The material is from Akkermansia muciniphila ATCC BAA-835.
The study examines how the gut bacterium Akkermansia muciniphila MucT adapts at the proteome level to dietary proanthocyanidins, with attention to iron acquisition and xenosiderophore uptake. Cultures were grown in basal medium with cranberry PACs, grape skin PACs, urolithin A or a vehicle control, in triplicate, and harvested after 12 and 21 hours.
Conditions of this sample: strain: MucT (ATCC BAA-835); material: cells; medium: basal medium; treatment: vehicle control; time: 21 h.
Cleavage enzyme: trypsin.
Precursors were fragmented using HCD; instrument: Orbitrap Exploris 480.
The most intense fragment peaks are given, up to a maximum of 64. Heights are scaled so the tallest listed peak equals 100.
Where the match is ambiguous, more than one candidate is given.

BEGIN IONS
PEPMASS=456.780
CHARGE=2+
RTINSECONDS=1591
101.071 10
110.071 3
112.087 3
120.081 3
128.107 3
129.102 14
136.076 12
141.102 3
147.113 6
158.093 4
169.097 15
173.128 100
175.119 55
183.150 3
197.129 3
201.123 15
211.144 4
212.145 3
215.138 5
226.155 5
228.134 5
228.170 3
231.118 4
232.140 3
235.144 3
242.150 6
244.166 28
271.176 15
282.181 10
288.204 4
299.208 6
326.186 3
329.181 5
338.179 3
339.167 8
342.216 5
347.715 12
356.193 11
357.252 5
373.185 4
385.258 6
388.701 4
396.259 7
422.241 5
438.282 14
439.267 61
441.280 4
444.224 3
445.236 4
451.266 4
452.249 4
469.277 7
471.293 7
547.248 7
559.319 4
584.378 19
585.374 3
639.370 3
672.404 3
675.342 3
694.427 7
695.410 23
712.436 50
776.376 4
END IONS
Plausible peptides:
- SIQLNLPK 0.99
Mods: none
Calculated mass: 911.5440 Da
Bond coverage: 6 of 7
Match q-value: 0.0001
Measured neutral mass: 911.545 Da
Residues the ladder does not order: S1-I2
Explained peaks: 101.071 [imm. Q], 129.102 [y1-H2O], 147.113 [y1], 173.128 [a2], 201.123 [b2], 226.155 [y2-H2O], 244.166 [y2], 329.181 [b3], 356.193 [int. QLN], 357.252 [y3], 469.277 [int. IQLN], 471.293 [y4], 584.378 [y5], 695.410 [y6-NH3], 712.436 [y6]